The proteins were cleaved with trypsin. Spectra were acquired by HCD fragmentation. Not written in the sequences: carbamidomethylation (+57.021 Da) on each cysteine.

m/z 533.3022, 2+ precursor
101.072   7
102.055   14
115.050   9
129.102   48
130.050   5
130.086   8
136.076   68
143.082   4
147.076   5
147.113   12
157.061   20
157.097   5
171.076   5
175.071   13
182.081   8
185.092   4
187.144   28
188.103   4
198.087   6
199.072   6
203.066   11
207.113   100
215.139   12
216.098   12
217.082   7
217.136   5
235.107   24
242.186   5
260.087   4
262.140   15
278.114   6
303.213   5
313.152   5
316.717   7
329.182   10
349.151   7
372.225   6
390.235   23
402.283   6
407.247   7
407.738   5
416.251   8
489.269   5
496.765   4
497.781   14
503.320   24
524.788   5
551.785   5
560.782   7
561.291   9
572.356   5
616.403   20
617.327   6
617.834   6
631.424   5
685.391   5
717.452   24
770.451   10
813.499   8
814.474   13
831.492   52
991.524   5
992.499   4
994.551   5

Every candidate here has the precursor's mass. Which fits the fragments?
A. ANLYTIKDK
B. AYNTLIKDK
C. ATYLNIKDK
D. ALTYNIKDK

B

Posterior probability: 99%
Peak labels: 147.113 is y_1+ +K | 262.140 is y_2+ +D | 390.235 is y_3+ +K | 503.320 is y_4+ +I | 616.403 is y_5+ +L | 717.452 is y_6+ +T | 831.492 is y_7+ +N | 416.251 is y_7++ | 994.551 is y_8+ +Y | 497.781 is y_8++ | 235.107 is b_2+ +AY | 349.151 is b_3+ +N | 129.102 is y_1-H2O+ | 130.086 is y_1-NH3+ | 372.225 is y_3-H2O+ | 814.474 is y_7-NH3+ | 407.247 is y_7-H2O++ | 407.738 is y_7-NH3++ | 489.269 is y_8-NH3++ | 207.113 is a_2+ | 524.788 is precursor-NH3++ | 187.144 is int TL-CO | 188.103 is int NT-CO | 198.087 is int NT-H2O | 215.139 is int TL | 216.098 is int NT | 242.186 is int IK | 278.114 is int YN | 329.182 is int NTL | 136.076 is Y immonium